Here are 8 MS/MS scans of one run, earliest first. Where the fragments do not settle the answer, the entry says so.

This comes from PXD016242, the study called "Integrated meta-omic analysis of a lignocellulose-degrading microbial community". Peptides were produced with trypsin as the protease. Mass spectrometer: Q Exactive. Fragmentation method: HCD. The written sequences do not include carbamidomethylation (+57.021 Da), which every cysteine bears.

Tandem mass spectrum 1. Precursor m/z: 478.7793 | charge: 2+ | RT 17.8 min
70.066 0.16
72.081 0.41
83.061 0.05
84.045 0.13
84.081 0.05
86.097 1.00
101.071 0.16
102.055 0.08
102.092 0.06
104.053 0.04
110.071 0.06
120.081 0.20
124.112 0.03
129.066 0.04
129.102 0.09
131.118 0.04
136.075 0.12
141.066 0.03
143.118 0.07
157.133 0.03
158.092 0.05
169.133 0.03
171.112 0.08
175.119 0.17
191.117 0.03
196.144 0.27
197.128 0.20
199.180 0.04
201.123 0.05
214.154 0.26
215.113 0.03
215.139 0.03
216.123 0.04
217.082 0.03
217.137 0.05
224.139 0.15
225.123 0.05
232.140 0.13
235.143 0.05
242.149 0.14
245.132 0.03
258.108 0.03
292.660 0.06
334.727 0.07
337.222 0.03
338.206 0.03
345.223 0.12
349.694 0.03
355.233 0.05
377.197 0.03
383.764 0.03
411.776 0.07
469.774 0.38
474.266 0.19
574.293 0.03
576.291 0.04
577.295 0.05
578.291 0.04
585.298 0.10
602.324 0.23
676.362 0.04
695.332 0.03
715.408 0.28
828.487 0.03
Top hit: QLLQELGR
Chance of being right: 0.99
Runners-up: none
PTMs: none
Elemental formula: C41H73N13O13
Calculated monoisotopic mass: 955.5451 Da
Matched intensity: 60%
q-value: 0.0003
Interpreted peaks: immonium E-18 at 84.045, immonium L/I at 86.097, a1 at 101.071, immonium E at 102.055, LG-28 internal at 143.118, y1-17 at 158.092, LG internal at 171.112, y1 at 175.119, a2 at 214.154, y2-17 at 215.113, b2-18 at 224.139, b2-17 at 225.123, y2 at 232.140, b2 at 242.149, QE internal at 258.108, y5-18^2 at 292.660, b3-18 at 337.222, b3-17 at 338.206, y3 at 345.223, y6-17^2 at 349.694, b3 at 355.233, prec-18^2 at 469.774, y4 at 474.266, y5-17 at 585.298, y5 at 602.324, y6 at 715.408, y7 at 828.487

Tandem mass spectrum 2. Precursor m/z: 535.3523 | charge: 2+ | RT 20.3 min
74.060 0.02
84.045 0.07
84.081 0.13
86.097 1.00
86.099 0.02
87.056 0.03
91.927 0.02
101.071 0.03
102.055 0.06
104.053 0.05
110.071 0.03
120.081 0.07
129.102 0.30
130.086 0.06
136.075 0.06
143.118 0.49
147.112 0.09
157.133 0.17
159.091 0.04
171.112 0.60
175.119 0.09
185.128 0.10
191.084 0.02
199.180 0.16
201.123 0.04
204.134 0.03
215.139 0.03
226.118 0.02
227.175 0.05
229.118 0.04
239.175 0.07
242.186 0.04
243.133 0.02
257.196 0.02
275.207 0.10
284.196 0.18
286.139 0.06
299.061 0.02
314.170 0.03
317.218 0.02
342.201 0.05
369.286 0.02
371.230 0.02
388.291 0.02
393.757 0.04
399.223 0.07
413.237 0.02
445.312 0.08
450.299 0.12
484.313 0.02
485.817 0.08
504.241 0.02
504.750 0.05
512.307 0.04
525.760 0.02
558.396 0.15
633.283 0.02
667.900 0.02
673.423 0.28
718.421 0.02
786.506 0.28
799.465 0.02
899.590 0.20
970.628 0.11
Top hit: VALIDLGLKK
Chance of being right: 0.99
Runners-up: none
PTMs: none
Elemental formula: C50H92N12O13
Calculated monoisotopic mass: 1068.6907 Da
Matched intensity: 84%
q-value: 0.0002
Interpreted peaks: immonium K-17 at 84.081, immonium L/I at 86.097, y1-18 at 129.102, y1-17 at 130.086, a2 at 143.118, y1 at 147.112, AL-28 internal at 157.133, b2 at 171.112, AL internal at 185.128, LI-28 internal at 199.180, ID-28 internal at 201.123, LI internal at 227.175, ID internal at 229.118, LK internal at 242.186, y2-18 at 257.196, y2 at 275.207, b3 at 284.196, DLG internal at 286.139, LID internal at 342.201, y3 at 388.291, y7^2 at 393.757, IDLG internal at 399.223, ALID internal at 413.237, y4 at 445.312, y8^2 at 450.299, a5 at 484.313, y9^2 at 485.817, b5 at 512.307, y5 at 558.396, y6 at 673.423, y7 at 786.506, y8 at 899.590, y9 at 970.628

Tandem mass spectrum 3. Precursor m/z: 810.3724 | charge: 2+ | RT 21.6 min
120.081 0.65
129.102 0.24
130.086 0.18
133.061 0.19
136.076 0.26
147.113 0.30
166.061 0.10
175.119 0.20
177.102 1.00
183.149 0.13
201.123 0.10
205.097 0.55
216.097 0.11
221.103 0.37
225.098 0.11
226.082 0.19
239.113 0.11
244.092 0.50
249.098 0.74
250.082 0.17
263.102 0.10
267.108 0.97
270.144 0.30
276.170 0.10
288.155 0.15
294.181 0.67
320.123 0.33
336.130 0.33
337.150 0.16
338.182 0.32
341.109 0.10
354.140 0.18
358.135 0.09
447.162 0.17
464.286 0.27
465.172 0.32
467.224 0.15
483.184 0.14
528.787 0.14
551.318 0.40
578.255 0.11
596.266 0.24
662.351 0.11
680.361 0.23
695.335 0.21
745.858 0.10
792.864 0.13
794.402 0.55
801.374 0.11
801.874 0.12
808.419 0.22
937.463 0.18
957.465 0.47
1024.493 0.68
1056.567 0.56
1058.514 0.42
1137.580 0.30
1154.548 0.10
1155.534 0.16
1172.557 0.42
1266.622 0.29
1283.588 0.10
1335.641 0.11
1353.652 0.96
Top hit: GFDQNTYNESGIFK
Chance of being right: 0.99
Runners-up: none
PTMs: none
Elemental formula: C72H102N18O25
Calculated monoisotopic mass: 1618.7264 Da
Matched intensity: 41%
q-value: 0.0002
Interpreted peaks: immonium F at 120.081, y1-18 at 129.102, y1-17 at 130.086, immonium Y at 136.076, y1 at 147.113, a2 at 177.102, b2 at 205.097, y2-18 at 276.170, y2 at 294.181, b3 at 320.123, DQN internal at 358.135, y4 at 464.286, y5 at 551.318, y6-18 at 662.351, y6 at 680.361, y7 at 794.402, y8 at 957.465, y9 at 1058.514, y10-18 at 1154.548, y10-17 at 1155.534, y10 at 1172.557, y11-17 at 1283.588

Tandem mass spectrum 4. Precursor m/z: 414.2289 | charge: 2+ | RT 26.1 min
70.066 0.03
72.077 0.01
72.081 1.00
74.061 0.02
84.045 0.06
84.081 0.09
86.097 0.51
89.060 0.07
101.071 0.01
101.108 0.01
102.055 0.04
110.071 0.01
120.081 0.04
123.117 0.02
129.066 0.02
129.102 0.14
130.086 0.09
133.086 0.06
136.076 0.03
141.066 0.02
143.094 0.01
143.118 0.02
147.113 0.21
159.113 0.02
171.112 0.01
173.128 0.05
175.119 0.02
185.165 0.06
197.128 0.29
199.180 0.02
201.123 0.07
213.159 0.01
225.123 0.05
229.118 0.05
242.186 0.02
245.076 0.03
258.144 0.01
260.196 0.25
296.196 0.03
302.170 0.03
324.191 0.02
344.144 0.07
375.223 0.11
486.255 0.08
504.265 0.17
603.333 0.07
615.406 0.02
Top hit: [Gln->pyro-Glu]-QLVEDLK
Chance of being right: 0.99
Runners-up: none
PTMs: cyclisation to pyroglutamate on the N-terminus
Elemental formula: C37H62N8O13
Calculated monoisotopic mass: 826.4436 Da
Matched intensity: 87%
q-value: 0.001
Interpreted peaks: immonium V at 72.081, a1 at 84.045, immonium K-17 at 84.081, immonium L/I at 86.097, immonium Q at 101.071, immonium K at 101.108, immonium E at 102.055, y1-18 at 129.102, y1-17 at 130.086, y1 at 147.113, LV-28 internal at 185.165, a2 at 197.128, VE-28 internal at 201.123, LV internal at 213.159, b2 at 225.123, VE internal at 229.118, y2-18 at 242.186, ED internal at 245.076, y2 at 260.196, a3 at 296.196, y5^2 at 302.170, b3 at 324.191, VED internal at 344.144, y3 at 375.223, y4-18 at 486.255, y4 at 504.265, y5 at 603.333

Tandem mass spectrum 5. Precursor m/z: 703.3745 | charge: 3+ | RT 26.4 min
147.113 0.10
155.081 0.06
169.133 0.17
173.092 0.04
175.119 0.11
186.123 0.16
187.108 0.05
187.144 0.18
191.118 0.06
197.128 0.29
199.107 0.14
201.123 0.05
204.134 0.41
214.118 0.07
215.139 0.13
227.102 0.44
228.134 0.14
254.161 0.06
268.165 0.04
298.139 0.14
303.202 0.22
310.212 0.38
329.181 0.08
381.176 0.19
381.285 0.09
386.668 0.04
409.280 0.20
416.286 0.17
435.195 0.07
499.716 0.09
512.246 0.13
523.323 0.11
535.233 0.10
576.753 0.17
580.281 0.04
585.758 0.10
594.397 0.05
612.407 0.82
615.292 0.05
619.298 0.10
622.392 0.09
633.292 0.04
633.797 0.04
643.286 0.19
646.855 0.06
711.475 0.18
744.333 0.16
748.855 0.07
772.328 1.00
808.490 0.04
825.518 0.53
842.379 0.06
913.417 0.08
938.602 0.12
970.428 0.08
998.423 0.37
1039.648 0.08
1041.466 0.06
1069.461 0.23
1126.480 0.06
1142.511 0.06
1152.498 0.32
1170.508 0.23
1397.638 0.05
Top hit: RPEEMEPEATINVPVLVGK
Chance of being right: 0.99
Runners-up: none
PTMs: none
Elemental formula: C92H154N24O30S
Calculated monoisotopic mass: 2107.0983 Da
Matched intensity: 88%
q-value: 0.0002
Interpreted peaks: y1 at 147.113, AT-18 internal at 155.081, VP-28 internal at 169.133, AT internal at 173.092, y2-18 at 186.123, y2-17 at 187.108, TI-28 internal at 187.144, VP internal at 197.128, PE-28 internal at 199.107, y2 at 204.134, NV internal at 214.118, TI internal at 215.139, PE internal at 227.102, IN internal at 228.134, b2 at 254.161, PEA internal at 298.139, y3 at 303.202, PVL internal at 310.212, TIN internal at 329.181, b6^2 at 386.668, VPVL internal at 409.280, y4 at 416.286, b7^2 at 435.195, b8^2 at 499.716, b4 at 512.246, b9^2 at 535.233, b10-18^2 at 576.753, b10^2 at 585.758, y6 at 612.407, a5 at 615.292, b11-18^2 at 633.292, b11-18^2 isotope at 633.797, b5 at 643.286, y7 at 711.475, a6 at 744.333, b13^2 at 748.855, b6 at 772.328, y8-17 at 808.490, y8 at 825.518, y9 at 938.602, a8 at 970.428, b8 at 998.423, y10 at 1039.648, a9 at 1041.466, b9 at 1069.461, a10 at 1142.511, b10-18 at 1152.498, b10 at 1170.508, b12 at 1397.638

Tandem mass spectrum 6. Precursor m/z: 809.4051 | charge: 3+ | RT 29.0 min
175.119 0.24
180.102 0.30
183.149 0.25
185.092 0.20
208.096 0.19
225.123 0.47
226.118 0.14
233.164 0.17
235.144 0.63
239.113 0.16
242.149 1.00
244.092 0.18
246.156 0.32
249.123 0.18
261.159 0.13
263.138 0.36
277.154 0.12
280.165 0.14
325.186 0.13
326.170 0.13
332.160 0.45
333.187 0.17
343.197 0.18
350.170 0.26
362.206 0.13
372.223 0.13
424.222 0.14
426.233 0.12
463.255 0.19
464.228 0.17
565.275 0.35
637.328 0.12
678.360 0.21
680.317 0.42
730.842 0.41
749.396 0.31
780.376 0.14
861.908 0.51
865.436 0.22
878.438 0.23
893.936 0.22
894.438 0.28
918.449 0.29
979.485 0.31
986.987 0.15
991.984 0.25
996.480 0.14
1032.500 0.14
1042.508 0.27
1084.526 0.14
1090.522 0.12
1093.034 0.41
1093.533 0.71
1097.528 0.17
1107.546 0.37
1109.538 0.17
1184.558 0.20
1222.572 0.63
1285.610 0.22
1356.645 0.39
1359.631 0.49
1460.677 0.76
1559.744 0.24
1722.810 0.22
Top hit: LQTTFIYVTHDQTEALTMGTR
Chance of being right: 0.99
Runners-up: none
PTMs: none
Elemental formula: C106H168N28O35S
Calculated monoisotopic mass: 2425.1948 Da
Matched intensity: 77%
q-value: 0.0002
Interpreted peaks: y1 at 175.119, b2-17 at 225.123, FI-28 internal at 233.164, YV-28 internal at 235.144, TH internal at 239.113, b2 at 242.149, DQ internal at 244.092, TF internal at 249.123, FI internal at 261.159, YV internal at 263.138, IY internal at 277.154, b3-18 at 325.186, b3-17 at 326.170, TTF-18 internal at 332.160, y3 at 333.187, b3 at 343.197, TTF internal at 350.170, TFI internal at 362.206, FIY internal at 424.222, b4-18 at 426.233, TTFI internal at 463.255, y4 at 464.228, y5 at 565.275, y6 at 678.360, y12^2 at 680.317, y13^2 at 730.842, y7 at 749.396, y14^2 at 780.376, y15^2 at 861.908, y8 at 878.438, y16^2 at 918.449, y9 at 979.485, y17^2 at 991.984, y18^2 at 1042.508, y19-17^2 at 1084.526, y10-17 at 1090.522, y19^2 at 1093.034, y19^2 isotope at 1093.533, y10 at 1107.546, y11 at 1222.572, y12 at 1359.631, y13 at 1460.677, y14 at 1559.744, y15 at 1722.810

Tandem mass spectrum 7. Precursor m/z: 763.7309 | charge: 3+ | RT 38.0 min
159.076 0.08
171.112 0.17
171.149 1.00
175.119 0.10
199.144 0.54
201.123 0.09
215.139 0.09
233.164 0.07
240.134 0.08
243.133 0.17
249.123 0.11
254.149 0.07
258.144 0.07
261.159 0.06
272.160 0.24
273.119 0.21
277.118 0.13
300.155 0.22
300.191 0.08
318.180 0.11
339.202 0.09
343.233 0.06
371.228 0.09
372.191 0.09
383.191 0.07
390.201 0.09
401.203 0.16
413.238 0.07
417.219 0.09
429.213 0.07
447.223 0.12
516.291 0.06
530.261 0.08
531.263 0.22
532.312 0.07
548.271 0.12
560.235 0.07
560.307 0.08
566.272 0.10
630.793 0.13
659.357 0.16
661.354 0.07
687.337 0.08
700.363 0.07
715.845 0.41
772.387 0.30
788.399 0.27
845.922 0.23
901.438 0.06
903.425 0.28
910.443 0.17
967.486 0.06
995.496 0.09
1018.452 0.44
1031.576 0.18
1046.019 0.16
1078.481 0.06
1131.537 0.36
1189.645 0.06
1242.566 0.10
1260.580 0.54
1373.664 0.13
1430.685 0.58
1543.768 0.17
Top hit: SGQISVGAGPVM[Oxidation]ASPAEFDIVIK
Chance of being right: 0.60
Runners-up: none
Interpreted peaks: b3 at 273.119, y9^2 at 516.291, b8 at 700.363, y9 at 1031.576, y11 at 1189.645

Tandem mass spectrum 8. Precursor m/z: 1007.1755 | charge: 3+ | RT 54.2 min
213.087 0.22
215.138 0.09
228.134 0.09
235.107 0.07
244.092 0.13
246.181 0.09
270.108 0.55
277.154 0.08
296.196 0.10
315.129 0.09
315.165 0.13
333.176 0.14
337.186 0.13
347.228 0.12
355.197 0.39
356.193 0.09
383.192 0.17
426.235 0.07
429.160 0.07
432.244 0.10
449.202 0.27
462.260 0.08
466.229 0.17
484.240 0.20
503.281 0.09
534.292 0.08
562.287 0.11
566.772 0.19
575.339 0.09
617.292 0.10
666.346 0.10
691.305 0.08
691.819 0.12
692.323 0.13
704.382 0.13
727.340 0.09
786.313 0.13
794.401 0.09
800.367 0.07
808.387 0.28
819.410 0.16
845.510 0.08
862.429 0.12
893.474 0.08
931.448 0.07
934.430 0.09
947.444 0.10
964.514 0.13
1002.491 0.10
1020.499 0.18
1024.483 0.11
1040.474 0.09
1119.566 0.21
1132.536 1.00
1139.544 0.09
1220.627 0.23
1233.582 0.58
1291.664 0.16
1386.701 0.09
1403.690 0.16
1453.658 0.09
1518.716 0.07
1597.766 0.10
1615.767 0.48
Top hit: YGIDISGGVSAVLTAPDGITPTDDELDTVK
Chance of being right: 0.99
Runners-up: none
PTMs: none
Elemental formula: C131H211N31O50
Calculated monoisotopic mass: 3018.4921 Da
Matched intensity: 62%
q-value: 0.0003
Interpreted peaks: PD internal at 213.087, LT internal at 215.138, y2 at 246.181, PDG internal at 270.108, ISGG internal at 315.165, y3 at 347.228, PDGI internal at 383.192, PTDD internal at 429.160, b4 at 449.202, y4 at 462.260, PDGIT internal at 484.240, a5 at 534.292, b5 at 562.287, y10^2 at 566.772, y5 at 575.339, y11^2 at 617.292, y6 at 704.382, y15^2 at 808.387, y7 at 819.410, b9 at 862.429, b10-18 at 931.448, y8 at 934.430, b11-18 at 1002.491, b11 at 1020.499, b12 at 1119.566, y10 at 1132.536, y11 at 1233.582, y13 at 1403.690, y14 at 1518.716, y15-18 at 1597.766, y15 at 1615.767